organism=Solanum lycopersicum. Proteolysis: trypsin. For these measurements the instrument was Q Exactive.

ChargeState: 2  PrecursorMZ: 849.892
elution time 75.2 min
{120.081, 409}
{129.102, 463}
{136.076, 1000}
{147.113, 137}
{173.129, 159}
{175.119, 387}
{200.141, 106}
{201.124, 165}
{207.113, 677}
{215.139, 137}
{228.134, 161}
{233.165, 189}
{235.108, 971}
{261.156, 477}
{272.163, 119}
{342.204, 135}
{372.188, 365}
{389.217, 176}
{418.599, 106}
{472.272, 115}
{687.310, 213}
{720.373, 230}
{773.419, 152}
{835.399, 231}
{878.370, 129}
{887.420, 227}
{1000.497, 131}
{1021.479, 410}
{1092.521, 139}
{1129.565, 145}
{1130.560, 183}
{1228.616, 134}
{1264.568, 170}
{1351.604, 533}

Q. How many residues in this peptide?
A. It has 15 residues.

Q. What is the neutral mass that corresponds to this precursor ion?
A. 1697.769 Da; that is (m/z − 1.00728) times 2.

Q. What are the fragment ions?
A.
| m/z | ion |
|---|---|
| 147.113 | y1 +K |
| 261.156 | y2 +N |
| 389.217 | y3 +Q |
| 720.373 | y6 +SMI |
| 835.399 | y7 +D |
| 1021.479 | y8 +W |
| 1092.521 | y9 +A |
| 1264.568 | y11 +GD |
| 1351.604 | y12 +S |
| 235.108 | b2 +YA |
| 129.102 | y1-H2O |
| 372.188 | y3-NH3 |
| 207.113 | a2 |
| 173.129 | int(LS-CO) |
| 201.124 | int(LS) |
| 272.163 | int(ALS) |
| 136.076 | Y immonium |

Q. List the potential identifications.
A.
  YALSGDAWDSMIQNK (prob. 0.99)
Apparently also in the isolation window: LEVQVEISLPDENGR/2 at m/z 849.44, with y1 175.119, b3 342.204, y6 687.310, y8 887.420, y11 1228.616